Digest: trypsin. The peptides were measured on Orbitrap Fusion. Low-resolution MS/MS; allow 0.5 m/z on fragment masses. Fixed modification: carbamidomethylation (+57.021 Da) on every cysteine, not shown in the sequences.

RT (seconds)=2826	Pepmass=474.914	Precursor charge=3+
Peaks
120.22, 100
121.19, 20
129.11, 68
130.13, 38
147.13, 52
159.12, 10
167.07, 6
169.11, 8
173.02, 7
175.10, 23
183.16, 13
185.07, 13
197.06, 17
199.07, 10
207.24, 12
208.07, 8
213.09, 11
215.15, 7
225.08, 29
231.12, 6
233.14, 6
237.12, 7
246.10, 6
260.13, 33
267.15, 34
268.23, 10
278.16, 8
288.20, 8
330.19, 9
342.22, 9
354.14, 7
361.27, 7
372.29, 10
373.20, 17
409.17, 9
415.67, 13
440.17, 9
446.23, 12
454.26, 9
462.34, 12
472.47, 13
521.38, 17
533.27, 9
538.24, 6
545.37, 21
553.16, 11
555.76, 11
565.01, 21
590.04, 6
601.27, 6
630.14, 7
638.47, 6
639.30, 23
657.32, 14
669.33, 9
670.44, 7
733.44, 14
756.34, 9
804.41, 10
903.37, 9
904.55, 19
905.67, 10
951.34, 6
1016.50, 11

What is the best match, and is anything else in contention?
FFSHSDTEVLIK
Posterior probability: 99%

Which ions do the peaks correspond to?
y1 147.13, y2 260.13, y3 373.20, y4 472.47, y5 601.27, y7^2 409.17, y8 904.55, y9^2 521.38, y10^2 565.01, y11^2 638.47, b6^2 361.27, b8 951.34, b11^2 639.30, y1-H2O 129.11, y4-H2O 454.26, a2 267.15, a3 354.14, imm. F 120.22, y8 M+1 905.67

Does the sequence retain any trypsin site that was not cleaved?
The peptide contains none.